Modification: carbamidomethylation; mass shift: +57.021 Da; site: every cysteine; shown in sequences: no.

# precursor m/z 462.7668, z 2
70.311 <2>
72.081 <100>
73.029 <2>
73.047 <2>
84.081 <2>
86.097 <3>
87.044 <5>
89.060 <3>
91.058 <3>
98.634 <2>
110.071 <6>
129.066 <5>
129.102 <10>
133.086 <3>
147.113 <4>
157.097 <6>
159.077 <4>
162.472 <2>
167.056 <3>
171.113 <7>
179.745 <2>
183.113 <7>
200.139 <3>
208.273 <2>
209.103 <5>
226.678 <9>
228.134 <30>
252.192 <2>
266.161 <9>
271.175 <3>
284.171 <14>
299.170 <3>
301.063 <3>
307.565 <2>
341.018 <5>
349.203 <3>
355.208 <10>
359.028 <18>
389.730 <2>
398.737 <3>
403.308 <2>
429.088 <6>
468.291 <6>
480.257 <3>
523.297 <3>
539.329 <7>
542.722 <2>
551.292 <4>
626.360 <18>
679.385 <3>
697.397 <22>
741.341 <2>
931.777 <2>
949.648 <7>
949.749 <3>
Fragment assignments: {"72.081": "imm(V)", "84.081": "imm(K-NH3)", "86.097": "imm(L/I)", "110.071": "imm(H)", "129.066": "b2", "129.102": "y1-H2O", "147.113": "y1", "157.097": "internal GV", "159.077": "internal AS", "171.113": "internal VA", "200.139": "a3", "209.103": "internal AH", "228.134": "b3", "266.161": "y2-H2O", "271.175": "a4", "284.171": "y2", "299.170": "b4", "349.203": "y7²⁺", "355.208": "y3", "389.730": "y8-H2O²⁺", "398.737": "y8²⁺", "468.291": "y4", "539.329": "y5", "626.360": "y6", "679.385": "y7-H2O", "697.397": "y7"}
Ranked matches:
* AGVASALAHK 99%
Modified residues: none
Chemical formula: C40H69N13O12
Mass error: +0.2 ppm
Intensity explained: 72%
Bonds covered: 8 of 9

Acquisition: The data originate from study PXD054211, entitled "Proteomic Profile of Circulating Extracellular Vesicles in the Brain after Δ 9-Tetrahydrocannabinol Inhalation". The origin of the sample is Rattus norvegicus. The sample: strain: Wistar; material: cerebrospinal fluid extracellular vesicles; extract: size-exclusion EV isolation, RIPA lysis, tryptic digest. Peptides were produced with trypsin as the protease. Tandem mass spectra were obtained on Q Exactive HF-X.